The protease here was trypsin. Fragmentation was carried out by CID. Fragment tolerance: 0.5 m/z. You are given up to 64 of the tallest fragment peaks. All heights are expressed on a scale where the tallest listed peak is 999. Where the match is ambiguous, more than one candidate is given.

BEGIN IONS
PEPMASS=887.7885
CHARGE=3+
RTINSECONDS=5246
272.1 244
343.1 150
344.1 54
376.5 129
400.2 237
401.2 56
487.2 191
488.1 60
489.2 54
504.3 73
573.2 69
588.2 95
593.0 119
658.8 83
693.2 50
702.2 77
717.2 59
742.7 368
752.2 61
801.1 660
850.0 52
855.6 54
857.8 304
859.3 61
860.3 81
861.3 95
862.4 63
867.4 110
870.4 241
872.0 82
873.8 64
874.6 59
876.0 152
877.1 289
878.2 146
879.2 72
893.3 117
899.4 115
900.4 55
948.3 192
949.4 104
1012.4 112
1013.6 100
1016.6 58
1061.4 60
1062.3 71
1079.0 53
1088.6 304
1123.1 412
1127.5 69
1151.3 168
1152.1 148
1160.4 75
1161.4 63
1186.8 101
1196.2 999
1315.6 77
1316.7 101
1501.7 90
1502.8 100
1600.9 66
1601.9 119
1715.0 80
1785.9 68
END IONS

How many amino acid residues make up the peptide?
The peptide is 24 residues long.

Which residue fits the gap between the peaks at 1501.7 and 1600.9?
The gap equals 99.2 and corresponds to valine (V), which has a residue mass of 99.1.

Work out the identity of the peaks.
| m/z | ion |
|---|---|
| 801.1 | b(14) 2+ |
| 742.7 | b(13)-H2O 2+ |
| 857.8 | b(15) 2+ |
| 272.1 | y(2) |
| 400.2 | y(4) |
| 948.3 | y(9) |
| 487.2 | y(5) |
| 343.1 | y(3) |
| 593.0 | b(10) 2+ |
| 893.3 | b(16) 2+ |
| 899.4 | b(7) |
| 1012.4 | b(8) |
| 949.4 | y(9) isotope |
| 1502.8 | b(13) isotope |
| 588.2 | y(6) |
| 1501.7 | b(13) |
| 860.3 | y(8)-NH3 |
| 1315.6 | b(11) |
| 1127.5 | b(9) |
| 1600.9 | b(14) |
| 859.3 | y(8)-H2O |
| 1061.4 | y(10) |
| 488.1 | y(5) isotope |
| 717.2 | y(7) |
| 1016.6 | y(20)-H2O 2+ |
| 401.2 | y(4) isotope |
| 900.4 | b(7) isotope |
| 1079.0 | b(19)-H2O 2+ |

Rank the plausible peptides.
[TMT6plex]-GPLDSTVIDGMSVVLAC[Carbamidomethyl]ETSGAPR
How sure: 0.99

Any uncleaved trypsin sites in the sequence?
None were missed.